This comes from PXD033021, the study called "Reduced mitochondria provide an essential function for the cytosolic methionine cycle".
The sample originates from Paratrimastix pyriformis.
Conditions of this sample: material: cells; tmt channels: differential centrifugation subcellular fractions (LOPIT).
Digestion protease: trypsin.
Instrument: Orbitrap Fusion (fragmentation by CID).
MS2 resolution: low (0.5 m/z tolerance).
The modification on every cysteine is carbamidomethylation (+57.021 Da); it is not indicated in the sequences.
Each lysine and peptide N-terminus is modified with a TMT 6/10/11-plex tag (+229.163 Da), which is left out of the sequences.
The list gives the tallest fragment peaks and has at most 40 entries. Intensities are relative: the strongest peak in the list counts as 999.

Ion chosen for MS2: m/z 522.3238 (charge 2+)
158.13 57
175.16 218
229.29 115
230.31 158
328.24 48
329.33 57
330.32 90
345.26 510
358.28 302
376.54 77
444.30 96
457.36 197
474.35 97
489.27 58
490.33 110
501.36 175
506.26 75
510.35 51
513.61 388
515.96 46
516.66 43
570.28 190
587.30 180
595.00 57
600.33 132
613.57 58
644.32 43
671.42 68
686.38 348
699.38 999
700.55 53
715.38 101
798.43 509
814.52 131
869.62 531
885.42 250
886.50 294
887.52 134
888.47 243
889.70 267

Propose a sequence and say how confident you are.
QVIEVAR
Est. probability: 99%

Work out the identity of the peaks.
158.13 y1-17
175.16 y1
328.24 y3-17
330.32 a1
345.26 y3
358.28 b1
457.36 b2
474.35 y4
513.61 precursor-18^2+
570.28 b3
587.30 y5
671.42 a4
686.38 y6
699.38 b4
700.55 b4 M+1
798.43 b5
869.62 b6

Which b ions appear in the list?
b1, b2, b3, b4, b5 and b6.

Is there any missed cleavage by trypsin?
None.